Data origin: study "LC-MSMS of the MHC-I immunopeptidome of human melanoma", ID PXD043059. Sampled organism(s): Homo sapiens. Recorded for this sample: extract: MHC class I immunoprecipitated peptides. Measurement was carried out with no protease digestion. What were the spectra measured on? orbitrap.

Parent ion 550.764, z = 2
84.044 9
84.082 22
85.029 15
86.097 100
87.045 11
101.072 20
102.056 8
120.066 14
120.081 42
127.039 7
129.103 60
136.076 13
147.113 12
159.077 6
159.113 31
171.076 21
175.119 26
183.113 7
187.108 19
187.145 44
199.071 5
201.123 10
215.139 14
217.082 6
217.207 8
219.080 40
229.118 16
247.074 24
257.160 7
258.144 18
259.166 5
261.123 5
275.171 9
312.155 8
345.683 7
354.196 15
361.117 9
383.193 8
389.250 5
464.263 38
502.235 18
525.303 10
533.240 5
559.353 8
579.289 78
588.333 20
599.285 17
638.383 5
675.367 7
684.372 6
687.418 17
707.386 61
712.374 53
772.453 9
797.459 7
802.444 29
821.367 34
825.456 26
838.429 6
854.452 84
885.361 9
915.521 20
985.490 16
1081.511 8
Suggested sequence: DMFKDFAAR
Confidence: 0.99
Formula: C49H73N13O14S
Share of listed intensity explained: 35%
Bond coverage: 6 of 8
Measured neutral mass: 1099.513 Da
Residues the ladder does not order: F6-A8
Peak labels: [(84.082, "Imm-K-NH3"), (120.081, "Imm-F"), (175.119, "y1+"), (219.080, "a2+"), (247.074, "b2+"), (345.683, "y6-NH3++"), (354.196, "y6++"), (464.263, "y4+"), (579.289, "y5+"), (707.386, "y6+"), (854.452, "y7+"), (985.490, "y8+")]